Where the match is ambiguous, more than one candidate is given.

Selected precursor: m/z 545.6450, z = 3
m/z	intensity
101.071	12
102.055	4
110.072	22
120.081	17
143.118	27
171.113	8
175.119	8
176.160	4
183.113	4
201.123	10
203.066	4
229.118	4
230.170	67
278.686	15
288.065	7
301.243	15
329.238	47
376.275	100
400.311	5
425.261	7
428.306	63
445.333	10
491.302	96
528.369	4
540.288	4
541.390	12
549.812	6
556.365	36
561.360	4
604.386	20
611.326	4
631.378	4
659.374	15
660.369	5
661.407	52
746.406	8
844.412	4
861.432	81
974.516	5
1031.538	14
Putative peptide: (tmt)-VVQCSDLGLDK(tmt)
Certainty: high, 99%
Mods: a TMT 6/10/11-plex tag on the N-terminus and a TMT 6/10/11-plex tag on K11
Calculated mass: 1633.9115 Da
Intensity explained: 85%
Bond coverage: 10 of 10
From protein: Decorin (DCN, P07585)
Order not fixed by the main ion series: none
Fragment ions: {"y1": 376.275, "y2": 491.302, "b6": 861.432, "cleaved tag": 230.170, "b2": 428.306, "y4": 661.407, "b1": 329.238, "b3": 556.365, "internal LG-CO": 143.118, "y3": 604.386, "a1": 301.243, "b4": 659.374, "b8": 1031.538, "imm(Q)": 101.071, "internal DL-CO": 201.123, "b5": 746.406, "internal LG": 171.113, "b7": 974.516, "a2": 400.311, "y8 2+": 540.288, "internal SD": 203.066, "internal DL": 229.118, "b6-NH3": 844.412, "a4": 631.378, "a3": 528.369}

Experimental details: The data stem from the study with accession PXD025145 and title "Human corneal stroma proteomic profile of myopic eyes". Sample origin: Homo sapiens. Sample conditions: run type: fraction series; material: corneal stroma tissue (surgical lenticule); clinical group: myopia; tmt channels: low myopia (3 pools) and high myopia (3 pools); fraction: fraction 5. Proteins were subjected to digestion with trypsin. Acquisition: HCD on Q Exactive.